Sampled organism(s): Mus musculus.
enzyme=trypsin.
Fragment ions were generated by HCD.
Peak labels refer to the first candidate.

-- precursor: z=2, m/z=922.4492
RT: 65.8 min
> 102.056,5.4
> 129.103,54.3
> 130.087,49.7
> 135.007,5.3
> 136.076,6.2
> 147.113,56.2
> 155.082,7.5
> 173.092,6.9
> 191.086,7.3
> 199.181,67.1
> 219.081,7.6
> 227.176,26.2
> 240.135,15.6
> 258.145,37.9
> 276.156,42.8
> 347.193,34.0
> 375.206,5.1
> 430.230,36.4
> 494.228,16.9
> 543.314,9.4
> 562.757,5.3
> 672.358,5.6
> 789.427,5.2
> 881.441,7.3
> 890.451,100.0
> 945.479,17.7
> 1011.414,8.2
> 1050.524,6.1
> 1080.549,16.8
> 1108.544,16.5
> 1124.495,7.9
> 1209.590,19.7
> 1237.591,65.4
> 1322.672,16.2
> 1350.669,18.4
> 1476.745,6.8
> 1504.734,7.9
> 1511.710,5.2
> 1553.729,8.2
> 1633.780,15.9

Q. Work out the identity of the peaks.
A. 890.451 -> precursor-CH4SO^2 | 199.181 -> a2 | 1237.591 -> b10 | 147.113 -> y1 | 129.103 -> y1-H2O | 130.087 -> y1-NH3 | 276.156 -> y2 | 258.145 -> y2-H2O | 430.230 -> y4-CH4SO | 347.193 -> y3 | 227.176 -> b2 | 1209.590 -> a10 | 1350.669 -> b11 | 945.479 -> b8 | 494.228 -> y4 | 1080.549 -> a9 | 1108.544 -> b9 | 1322.672 -> a11 | 543.314 -> y5-CH4SO | 1553.729 -> y13-CH4SO | 219.081 -> int(M[Oxidation]A) | 191.086 -> int(M[Oxidation]A-CO) | 136.076 -> imm Y | 672.358 -> y6-CH4SO | 102.056 -> imm E

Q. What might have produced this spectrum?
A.
#1 ILSEMRSQYEIM[Oxidation]AEK - 0.99

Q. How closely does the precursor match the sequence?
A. Error -0.9 ppm vs. calculated m/z 922.4501.